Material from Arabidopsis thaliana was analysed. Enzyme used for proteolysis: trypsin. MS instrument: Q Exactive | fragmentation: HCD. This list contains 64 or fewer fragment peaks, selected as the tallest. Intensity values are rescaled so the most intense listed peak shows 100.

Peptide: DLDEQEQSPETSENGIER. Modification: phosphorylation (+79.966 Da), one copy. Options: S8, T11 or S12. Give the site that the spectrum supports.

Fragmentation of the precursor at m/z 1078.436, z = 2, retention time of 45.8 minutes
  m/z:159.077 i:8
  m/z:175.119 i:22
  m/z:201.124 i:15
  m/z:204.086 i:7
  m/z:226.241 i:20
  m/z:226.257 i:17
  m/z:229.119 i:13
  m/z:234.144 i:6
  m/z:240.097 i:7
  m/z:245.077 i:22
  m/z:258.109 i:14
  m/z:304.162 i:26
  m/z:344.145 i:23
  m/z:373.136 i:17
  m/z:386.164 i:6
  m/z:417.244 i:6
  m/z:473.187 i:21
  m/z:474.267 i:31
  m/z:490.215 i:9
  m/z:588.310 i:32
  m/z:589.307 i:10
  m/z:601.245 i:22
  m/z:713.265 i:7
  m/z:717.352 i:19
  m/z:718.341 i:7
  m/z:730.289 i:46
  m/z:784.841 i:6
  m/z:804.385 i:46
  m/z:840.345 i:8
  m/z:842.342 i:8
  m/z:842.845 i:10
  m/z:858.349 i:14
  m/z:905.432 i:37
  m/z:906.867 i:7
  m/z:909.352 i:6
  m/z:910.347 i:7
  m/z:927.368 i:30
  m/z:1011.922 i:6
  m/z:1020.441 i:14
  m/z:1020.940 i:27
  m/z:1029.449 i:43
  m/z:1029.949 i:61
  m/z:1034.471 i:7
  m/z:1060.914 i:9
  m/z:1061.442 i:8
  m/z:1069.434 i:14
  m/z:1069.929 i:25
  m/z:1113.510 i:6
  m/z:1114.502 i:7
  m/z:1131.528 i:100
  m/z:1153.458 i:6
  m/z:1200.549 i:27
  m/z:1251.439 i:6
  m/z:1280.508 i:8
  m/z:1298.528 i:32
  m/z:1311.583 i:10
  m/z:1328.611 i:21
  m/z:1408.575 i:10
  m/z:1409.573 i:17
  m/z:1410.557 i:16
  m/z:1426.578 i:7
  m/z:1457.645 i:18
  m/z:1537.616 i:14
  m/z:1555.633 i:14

A fit to y_8+ at 905.432, y_9+ at 1034.471 and y_10+ at 1131.528 is obtained with S8 and not with T11. For y_7+ at 804.385, y_8+ at 905.432 and y_10+ at 1131.528, S8 gives a match and placement on S12 gives none. S8 is the site: DLDEQEQS(ph)PETSENGIER.

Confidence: confident, 99%
Annotated peaks: y_1+ at 175.12, a_2+ at 201.12, b_2+ at 229.12, internal EQ-H2O at 240.10, internal DE at 245.08, internal EQ at 258.11, y_2+ at 304.16, b_3+ at 344.15, internal DEQ at 373.14, internal QEQ at 386.16, y_3+ at 417.24, b_4+ at 473.19, y_4+ at 474.27, y_5+ at 588.31, b_5+ at 601.25, b_6-NH3+ at 713.27, y_6+ at 717.35, b_6+ at 730.29, y_7+ at 804.39, b_7-H2O+ at 840.35, y_14++ at 842.34, y_14++ isotope at 842.85, b_7+ at 858.35, y_8+ at 905.43, y_15++ at 906.87, b_8-H3PO4+ at 927.37, y_17-H2O++ at 1011.92, parent-H3PO4++ at 1029.45, parent-H3PO4++ isotope at 1029.95, y_9+ at 1034.47, parent-H2O++ at 1069.43, parent-NH3++ at 1069.93, y_10-H2O+ at 1113.51, y_10-NH3+ at 1114.50, y_10+ at 1131.53, b_10-H3PO4+ at 1153.46, y_11-H3PO4+ at 1200.55, b_10+ at 1251.44, y_11-H2O+ at 1280.51, y_11+ at 1298.53, y_12-H3PO4+ at 1328.61, y_12-H2O+ at 1408.58, y_12-H2O+ isotope at 1409.57, y_12+ at 1426.58, y_13-H3PO4+ at 1457.65, y_13-H2O+ at 1537.62, y_13+ at 1555.63